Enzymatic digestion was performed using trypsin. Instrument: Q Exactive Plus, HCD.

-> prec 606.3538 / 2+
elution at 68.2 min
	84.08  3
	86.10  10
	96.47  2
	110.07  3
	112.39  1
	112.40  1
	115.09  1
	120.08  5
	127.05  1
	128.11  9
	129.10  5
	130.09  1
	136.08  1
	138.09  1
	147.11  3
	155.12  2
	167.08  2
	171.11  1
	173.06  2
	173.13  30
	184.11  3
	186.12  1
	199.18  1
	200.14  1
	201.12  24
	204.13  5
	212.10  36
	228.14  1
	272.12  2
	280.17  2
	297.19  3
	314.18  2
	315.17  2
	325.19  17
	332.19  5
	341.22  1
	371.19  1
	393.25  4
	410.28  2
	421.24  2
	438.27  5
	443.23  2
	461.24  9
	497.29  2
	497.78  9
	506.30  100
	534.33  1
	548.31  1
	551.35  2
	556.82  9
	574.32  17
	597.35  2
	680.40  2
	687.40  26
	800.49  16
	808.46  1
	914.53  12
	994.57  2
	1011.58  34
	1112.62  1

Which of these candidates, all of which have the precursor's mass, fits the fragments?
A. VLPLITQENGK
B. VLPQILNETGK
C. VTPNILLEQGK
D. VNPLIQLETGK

The answer is C, VTPNILLEQGK. Totals of matched b and y ions: 4 for A, 6 for B, 13 for C and 4 for D.

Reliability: almost certain, 99%
Fragment matches:
147.11 → y1
204.13 → y2
332.19 → y3
461.24 → y4
574.32 → y5
687.40 → y6
800.49 → y7
914.53 → y8
1011.58 → y9
506.30 → y9^2
1112.62 → y10
556.82 → y10^2
201.12 → b2
129.10 → y1-H2O
130.09 → y1-NH3
186.12 → y2-H2O
314.18 → y3-H2O
315.17 → y3-NH3
443.23 → y4-H2O
497.29 → y9-H2O^2
497.78 → y9-NH3^2
548.31 → y10-NH3^2
280.17 → b3-H2O
173.13 → a2
597.35 → precursor-H2O^2
184.11 → PN-CO internal
200.14 → NI-CO internal
212.10 → PN internal
228.14 → NI internal
325.19 → PNI internal
341.22 → NIL internal
371.19 → LEQ internal
438.27 → PNIL internal
551.35 → PNILL internal
680.40 → PNILLE internal
84.08 → imm K-NH3
86.10 → imm L/I